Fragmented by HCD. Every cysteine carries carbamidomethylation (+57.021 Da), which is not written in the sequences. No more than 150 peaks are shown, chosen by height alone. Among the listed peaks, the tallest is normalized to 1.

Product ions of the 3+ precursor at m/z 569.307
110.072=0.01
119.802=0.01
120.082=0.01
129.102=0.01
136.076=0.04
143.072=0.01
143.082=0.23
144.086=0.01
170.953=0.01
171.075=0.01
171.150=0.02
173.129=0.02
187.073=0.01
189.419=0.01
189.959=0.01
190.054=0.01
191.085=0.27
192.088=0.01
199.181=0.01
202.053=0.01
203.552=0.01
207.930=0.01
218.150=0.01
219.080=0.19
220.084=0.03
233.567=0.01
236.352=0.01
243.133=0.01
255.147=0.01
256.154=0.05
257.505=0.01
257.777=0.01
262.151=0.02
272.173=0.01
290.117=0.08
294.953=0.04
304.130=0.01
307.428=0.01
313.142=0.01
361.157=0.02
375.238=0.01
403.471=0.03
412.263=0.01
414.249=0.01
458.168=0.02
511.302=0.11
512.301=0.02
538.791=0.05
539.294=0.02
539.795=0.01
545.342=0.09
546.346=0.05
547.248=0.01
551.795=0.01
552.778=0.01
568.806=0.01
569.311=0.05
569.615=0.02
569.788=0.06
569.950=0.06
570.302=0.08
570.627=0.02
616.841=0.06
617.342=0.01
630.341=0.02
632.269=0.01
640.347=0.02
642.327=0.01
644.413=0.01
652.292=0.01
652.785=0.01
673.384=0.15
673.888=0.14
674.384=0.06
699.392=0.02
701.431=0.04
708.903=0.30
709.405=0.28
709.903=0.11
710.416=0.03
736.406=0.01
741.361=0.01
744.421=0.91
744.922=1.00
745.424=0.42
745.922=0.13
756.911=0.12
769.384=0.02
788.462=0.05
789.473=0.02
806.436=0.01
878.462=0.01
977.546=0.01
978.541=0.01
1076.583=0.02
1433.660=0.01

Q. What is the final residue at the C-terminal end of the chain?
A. Residue: arginine (R).

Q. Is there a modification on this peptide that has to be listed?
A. No reportable modification.

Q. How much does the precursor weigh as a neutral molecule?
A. 1704.899 Da, from (m/z − 1.00728) × 3.

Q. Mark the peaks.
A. internal-AA = 143.082; internal-AA M+1 = 144.086; a2 = 191.085; a2 M+1 = 192.088; b2 = 219.080; b2 M+1 = 220.084; internal-LE = 243.133; y2-NH3 = 255.147; y5++ = 256.154; y2 = 272.173; b3 = 290.117; b4 = 361.157; y4 = 414.249; y5 = 511.302; y5 M+1 = 512.301; y10++ = 538.791; y10++ M+1 = 539.294; y10++ M+2 = 539.795; precursor+++ = 569.311; y11++ = 616.841; y11++ M+1 = 617.342; b6 = 630.341; y6 = 640.347; y12++ = 673.384; y12++ M+1 = 673.888; y12++ M+2 = 674.384; y13++ = 708.903; y13++ M+1 = 709.405; y13++ M+2 = 709.903; y14++ = 744.421; y14++ M+1 = 744.922; y14++ M+2 = 745.424; y14++ M+3 = 745.922; y7 = 769.384; b8-H2O = 806.436; y10 = 1076.583

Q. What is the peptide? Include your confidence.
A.
- SMAALRPPLEEPAAPR, 99%

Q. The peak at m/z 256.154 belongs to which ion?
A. What appears at m/z 256.154 is y5++, namely the last 5 residues (PAAPR), charge 2+.

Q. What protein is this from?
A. RNA-binding protein 42 (RBM42, Q9BTD8), residues 220 to 235.

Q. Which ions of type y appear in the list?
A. y2, y4, y5, y6, y7, y10, y11, y12, y13 and y14.